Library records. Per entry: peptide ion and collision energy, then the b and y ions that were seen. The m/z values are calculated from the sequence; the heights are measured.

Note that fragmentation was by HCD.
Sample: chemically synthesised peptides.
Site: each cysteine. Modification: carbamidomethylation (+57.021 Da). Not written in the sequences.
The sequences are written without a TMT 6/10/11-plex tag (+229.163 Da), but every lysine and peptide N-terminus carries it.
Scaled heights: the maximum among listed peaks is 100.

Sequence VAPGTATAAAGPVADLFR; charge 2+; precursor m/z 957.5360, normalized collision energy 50
175.119 -- 59 "y1"
322.187 -- 10 "y2"
329.239 -- 100 "b1"
400.276 -- 42 "b2"
435.271 -- 45 "y3"
497.328 -- 2 "b3"
550.298 -- 4 "y4"
554.350 -- 9 "b4"
621.336 -- 3 "y5"
655.398 -- 14 "b5"
726.435 -- 10 "b6"
817.457 -- 3 "y7"
827.482 -- 5 "b7"
874.478 -- 3 "y8"
898.520 -- 4 "b8"
945.515 -- 3 "y9"
969.557 -- 3 "b9"
1016.552 -- 2 "y10"
1040.594 -- 2 "b10"
1087.589 -- 3 "y11"
1097.615 -- 1 "b11"

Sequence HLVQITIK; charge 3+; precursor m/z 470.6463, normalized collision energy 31
184.118 -- 2 "b1++"
240.660 -- 9 "b2++"
245.184 -- 2 "y2++"
290.194 -- 14 "b3++"
295.707 -- 2 "y3++"
354.224 -- 75 "b4++"
367.229 -- 38 "b1"
376.276 -- 79 "y1"
410.766 -- 5 "b5++"
461.290 -- 4 "b6++"
480.313 -- 60 "b2"
489.360 -- 61 "y2"
579.382 -- 78 "b3"
590.407 -- 100 "y3"
703.492 -- 33 "y4"
707.440 -- 47 "b4"
820.524 -- 5 "b5"
831.550 -- 7 "y5"
921.572 -- 1 "b6"

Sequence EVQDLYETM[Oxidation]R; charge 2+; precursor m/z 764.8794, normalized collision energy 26
175.119 -- 20 "y1"
359.213 -- 43 "b1"
423.202 -- 23 "y3"
458.281 -- 20 "b2"
552.245 -- 3 "y4"
586.340 -- 13 "b3"
701.367 -- 100 "b4"
715.308 -- 3 "y5"
814.451 -- 20 "b5"
828.392 -- 50 "y6"
943.419 -- 7 "y7"
977.514 -- 17 "b6"
1071.478 -- 10 "y8"
1106.557 -- 53 "b7"
1170.546 -- 13 "y9"
1207.604 -- 13 "b8"
1354.640 -- 7 "b9"

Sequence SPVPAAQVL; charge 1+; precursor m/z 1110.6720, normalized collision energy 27
317.202 -- 19 "b1"
359.229 -- 1 "y3"
414.255 -- 1 "b2"
513.323 -- 100 "b3"
598.356 -- 47 "y6"
610.376 -- 2 "b4"
681.413 -- 22 "b5"
752.450 -- 31 "b6"
794.477 -- 29 "y8"
880.509 -- 39 "b7"
979.577 -- 46 "b8"

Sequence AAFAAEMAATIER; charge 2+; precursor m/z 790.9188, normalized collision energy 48
175.119 -- 94 "y1"
301.207 -- 100 "b1"
304.162 -- 10 "y2"
372.244 -- 80 "b2"
417.246 -- 8 "y3"
518.293 -- 6 "y4"
519.313 -- 52 "b3"
589.330 -- 9 "y5"
590.350 -- 66 "b4"
660.367 -- 7 "y6"
661.387 -- 61 "b5"
790.430 -- 93 "b6"
920.451 -- 2 "y8"
921.470 -- 15 "b7"
991.488 -- 5 "y9"
992.507 -- 10 "b8"
1062.525 -- 4 "y10"
1063.544 -- 4 "b9"
1209.593 -- 2 "y11"
1280.630 -- 3 "y12"

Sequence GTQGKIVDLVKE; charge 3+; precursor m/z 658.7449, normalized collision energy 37
287.192 -- 5 "b1"
388.239 -- 5 "b2"
465.792 -- 19 "b5++"
466.287 -- 7 "y6++"
505.318 -- 17 "y2"
516.298 -- 5 "b3"
522.334 -- 24 "b6++"
522.829 -- 12 "y7++"
571.869 -- 17 "b7++"
604.387 -- 12 "y3"
629.382 -- 100 "b8++"
685.924 -- 21 "b9++"
717.471 -- 38 "y4"
729.968 -- 7 "y9++"
735.458 -- 14 "b10++"
793.998 -- 5 "y10++"
832.498 -- 14 "y5"
844.522 -- 5 "y11++"
931.566 -- 10 "y6"
1044.650 -- 5 "y7"

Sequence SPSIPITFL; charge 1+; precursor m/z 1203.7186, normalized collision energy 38
279.170 -- 4 "y2"
317.202 -- 59 "b1"
380.218 -- 3 "y3"
414.255 -- 3 "b2"
501.287 -- 100 "b3"
590.355 -- 5 "y5"
614.371 -- 44 "b4"
711.424 -- 5 "b5"
824.508 -- 4 "b6"
925.556 -- 2 "b7"

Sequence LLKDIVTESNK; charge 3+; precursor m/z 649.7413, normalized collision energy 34
343.254 -- 8 "b1"
376.276 -- 7 "y1"
407.302 -- 6 "b3++"
456.338 -- 4 "b2"
464.815 -- 100 "b4++"
490.319 -- 7 "y2"
521.357 -- 37 "b5++"
570.891 -- 35 "b6++"
577.351 -- 18 "y3"
621.415 -- 12 "b7++"
685.937 -- 15 "b8++"
706.393 -- 9 "y4"
729.453 -- 5 "b9++"
746.443 -- 5 "y9++"
786.474 -- 3 "b10++"
802.985 -- 8 "y10++"
807.441 -- 20 "y5"
906.509 -- 9 "y6"
928.623 -- 2 "b4"
1019.593 -- 9 "y7"
1134.620 -- 1 "y8"